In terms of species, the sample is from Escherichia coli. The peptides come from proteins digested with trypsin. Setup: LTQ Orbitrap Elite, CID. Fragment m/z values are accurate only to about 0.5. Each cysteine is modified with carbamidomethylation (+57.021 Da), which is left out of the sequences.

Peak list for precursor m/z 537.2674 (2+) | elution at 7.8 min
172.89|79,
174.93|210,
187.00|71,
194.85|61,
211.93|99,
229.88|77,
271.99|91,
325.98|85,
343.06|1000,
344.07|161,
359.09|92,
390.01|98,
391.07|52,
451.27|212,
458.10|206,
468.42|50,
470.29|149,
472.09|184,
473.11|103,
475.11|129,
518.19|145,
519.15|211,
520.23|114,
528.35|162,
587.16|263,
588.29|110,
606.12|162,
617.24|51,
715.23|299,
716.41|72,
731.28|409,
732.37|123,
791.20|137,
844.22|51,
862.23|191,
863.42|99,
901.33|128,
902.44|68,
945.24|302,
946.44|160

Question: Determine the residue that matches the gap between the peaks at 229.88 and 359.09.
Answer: The residue mass of glutamate (E) is 129.04, which matches the gap of 129.21.

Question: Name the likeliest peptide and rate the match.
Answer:
1) TAGEKEDAPR (near certain)

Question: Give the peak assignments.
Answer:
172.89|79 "b2",
174.93|210 "y1",
187.00|71 "none",
194.85|61 "none",
211.93|99 "b3-18",
229.88|77 "b3",
271.99|91 "y2",
325.98|85 "y3-17",
343.06|1000 "y3",
344.07|161 "none",
359.09|92 "b4",
390.01|98 "none",
391.07|52 "none",
451.27|212 "y8^2",
458.10|206 "y4",
468.42|50 "none",
470.29|149 "none",
472.09|184 "none",
473.11|103 "none",
475.11|129 "none",
518.19|145 "none",
519.15|211 "none",
520.23|114 "none",
528.35|162 "parent-18^2",
587.16|263 "y5",
588.29|110 "y5 iso1",
606.12|162 "none",
617.24|51 "none",
715.23|299 "y6",
716.41|72 "y6 iso1",
731.28|409 "b7",
732.37|123 "b7 iso1",
791.20|137 "none",
844.22|51 "y7",
862.23|191 "none",
863.42|99 "none",
901.33|128 "y8",
902.44|68 "y8 iso1",
945.24|302 "none",
946.44|160 "none"